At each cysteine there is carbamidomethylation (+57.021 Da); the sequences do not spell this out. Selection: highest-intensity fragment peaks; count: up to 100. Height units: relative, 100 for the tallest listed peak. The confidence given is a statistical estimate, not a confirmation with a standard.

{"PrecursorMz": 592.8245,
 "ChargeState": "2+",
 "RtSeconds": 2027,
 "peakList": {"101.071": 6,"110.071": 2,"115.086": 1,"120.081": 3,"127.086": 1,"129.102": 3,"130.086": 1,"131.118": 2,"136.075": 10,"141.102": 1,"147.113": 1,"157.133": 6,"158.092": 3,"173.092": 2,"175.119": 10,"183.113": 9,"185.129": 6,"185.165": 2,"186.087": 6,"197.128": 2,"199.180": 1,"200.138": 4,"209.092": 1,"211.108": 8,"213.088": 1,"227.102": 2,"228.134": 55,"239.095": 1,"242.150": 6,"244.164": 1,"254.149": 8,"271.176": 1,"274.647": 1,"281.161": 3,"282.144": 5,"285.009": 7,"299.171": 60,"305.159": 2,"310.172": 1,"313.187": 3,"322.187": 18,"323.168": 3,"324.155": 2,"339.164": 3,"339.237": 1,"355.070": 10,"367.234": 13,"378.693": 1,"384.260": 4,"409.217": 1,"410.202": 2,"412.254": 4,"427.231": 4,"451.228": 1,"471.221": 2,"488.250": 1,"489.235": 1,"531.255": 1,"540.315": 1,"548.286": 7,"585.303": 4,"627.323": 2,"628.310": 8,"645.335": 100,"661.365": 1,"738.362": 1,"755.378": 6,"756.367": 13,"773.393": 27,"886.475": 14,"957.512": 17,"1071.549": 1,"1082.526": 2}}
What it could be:
1) LNALQPPEFR (99%)
Calculated monoisotopic mass: 1183.6350 Da
Error: -0.4 ppm
Intensity explained: 81%
Source protein: Vacuolar ATPase assembly integral membrane protein VMA21 (VMA21, Q3ZAQ7)
Residues: 9-18
Observed mass: 1183.634 Da
Stretches of unproven order: none
What each peak is:
175.119,y1
322.187,y2
451.228,y3
548.286,y4
645.335,y5
323.168,y5++
773.393,y6
886.475,y7
957.512,y8
1071.549,y9
228.134,b2
299.171,b3
412.254,b4
540.315,b5
158.092,y1-NH3
305.159,y2-NH3
531.255,y4-NH3
627.323,y5-H2O
628.310,y5-NH3
755.378,y6-H2O
756.367,y6-NH3
211.108,b2-NH3
281.161,b3-H2O
282.144,b3-NH3
200.138,a2
271.176,a3
384.260,a4
157.133,internal AL-CO
185.129,internal AL
186.087,internal NA
209.092,internal PE-H2O
227.102,internal PE
242.150,internal LQ
313.187,internal ALQ
324.155,internal PPE
427.231,internal NALQ
471.221,internal PPEF
101.071,imm. Q
120.081,imm. F

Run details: The sample was prepared from Homo sapiens. Recorded for this sample: run type: fraction series; strain: MHCC97H; material: cells; health: hepatocellular carcinoma; method: Q Exactive, data-dependent LC-MS/MS. Fragmentation was done with HCD.